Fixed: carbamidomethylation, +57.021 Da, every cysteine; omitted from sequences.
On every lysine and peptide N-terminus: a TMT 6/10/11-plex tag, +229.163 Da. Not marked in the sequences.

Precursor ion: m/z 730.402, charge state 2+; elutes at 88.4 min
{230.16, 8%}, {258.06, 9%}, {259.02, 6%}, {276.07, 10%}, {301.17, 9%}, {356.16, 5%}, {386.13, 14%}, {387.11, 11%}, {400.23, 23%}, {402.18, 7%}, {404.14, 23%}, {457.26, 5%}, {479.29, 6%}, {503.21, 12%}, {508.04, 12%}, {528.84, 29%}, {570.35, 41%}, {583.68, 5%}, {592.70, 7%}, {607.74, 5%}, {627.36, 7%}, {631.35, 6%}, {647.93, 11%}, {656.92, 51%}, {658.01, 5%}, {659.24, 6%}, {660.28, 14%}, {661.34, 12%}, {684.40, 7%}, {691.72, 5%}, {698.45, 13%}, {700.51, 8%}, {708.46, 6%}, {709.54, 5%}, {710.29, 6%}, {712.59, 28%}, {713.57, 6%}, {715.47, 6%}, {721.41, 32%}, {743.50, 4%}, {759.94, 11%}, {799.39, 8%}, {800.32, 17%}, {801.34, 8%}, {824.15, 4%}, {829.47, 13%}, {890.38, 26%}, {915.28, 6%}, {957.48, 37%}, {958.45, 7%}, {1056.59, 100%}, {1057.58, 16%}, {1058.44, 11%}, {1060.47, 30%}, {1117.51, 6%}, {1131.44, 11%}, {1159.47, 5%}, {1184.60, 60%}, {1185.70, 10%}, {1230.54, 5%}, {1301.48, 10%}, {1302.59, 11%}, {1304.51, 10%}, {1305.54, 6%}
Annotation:
1056.59 → b9
1184.60 → b10
570.35 → b4
957.48 → b8
721.41 → precursor-H2O²⁺
1060.47 → y10
890.38 → y8
400.23 → b2
404.14 → y3
1057.58 → b9+i
386.13 → y3-H2O
829.47 → b7
503.21 → y4
276.07 → y2
1185.70 → b10+i
301.17 → b1
258.06 → y2-H2O
627.36 → b5
958.45 → b8+i
631.35 → y5
710.29 → b6-H2O
1159.47 → y11
457.26 → b3
Top candidate: AVGIGTTQVQQE (near certain)
Mods: only the fixed ones | Elemental formula: C59[13C]4H107N16[15N]O22 | Bonds covered: 9 of 11 | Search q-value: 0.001 | Source protein: MICOS complex subunit Mic60 (Immt, Q8CAQ8) | Location: 746-757 | Taxon: Mus musculus | Termini: one end was not made by the enzyme | Residues the ladder does not order: Q11-E12

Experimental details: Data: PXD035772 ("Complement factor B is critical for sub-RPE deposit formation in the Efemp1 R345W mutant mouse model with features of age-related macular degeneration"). The biological source of the sample is Mus musculus. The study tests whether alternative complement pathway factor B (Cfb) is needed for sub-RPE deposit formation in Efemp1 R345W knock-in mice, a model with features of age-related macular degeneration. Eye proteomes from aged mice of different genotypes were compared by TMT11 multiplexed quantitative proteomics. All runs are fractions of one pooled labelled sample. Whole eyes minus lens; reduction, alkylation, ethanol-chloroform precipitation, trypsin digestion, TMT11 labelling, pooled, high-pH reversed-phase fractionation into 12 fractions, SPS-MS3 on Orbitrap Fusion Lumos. Enzymatic digestion was performed using trypsin. Tandem mass spectra were obtained on Orbitrap Fusion Lumos by means of CID fragmentation. Low-resolution MS/MS; allow 0.5 m/z on fragment masses.